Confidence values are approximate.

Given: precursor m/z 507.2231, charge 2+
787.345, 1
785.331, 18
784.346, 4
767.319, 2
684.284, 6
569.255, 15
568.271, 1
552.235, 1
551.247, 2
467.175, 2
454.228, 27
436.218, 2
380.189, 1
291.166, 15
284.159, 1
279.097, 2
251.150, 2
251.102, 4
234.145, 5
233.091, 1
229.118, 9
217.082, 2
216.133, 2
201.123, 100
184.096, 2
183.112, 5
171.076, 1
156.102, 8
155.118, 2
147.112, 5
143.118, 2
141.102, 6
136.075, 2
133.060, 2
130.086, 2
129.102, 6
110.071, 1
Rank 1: DITDN(+0.98)YGSK
Confidence in the match: 99%
Chemical formula: C42H64N10O19
Calculated mass: 1012.4349 Da
Matched intensity: 84%
Bonds covered: 7 of 8
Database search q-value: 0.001
Order taken from the database: D1-I2
Fragment matches:
129.102	y1-18
130.086	y1-17
136.075	immonium Y
147.112	y1
201.123	a2
216.133	y2-18
217.082	int(TD)
229.118	b2
234.145	y2
251.102	int(N(+0.98)Y-28)
279.097	int(N(+0.98)Y)
291.166	y3
436.218	y4-18
454.228	y4
551.247	y5-18
569.255	y5
684.284	y6
767.319	y7-18
785.331	y7

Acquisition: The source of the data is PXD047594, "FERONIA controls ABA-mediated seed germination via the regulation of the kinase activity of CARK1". In terms of species, the sample is from Arabidopsis thaliana. Sample details: material: immunoprecipitated protein; extract: immunoprecipitation, tryptic digest. Enzyme used for proteolysis: trypsin. The fragmentation method was HCD, and the measurements were made on Q Exactive HF.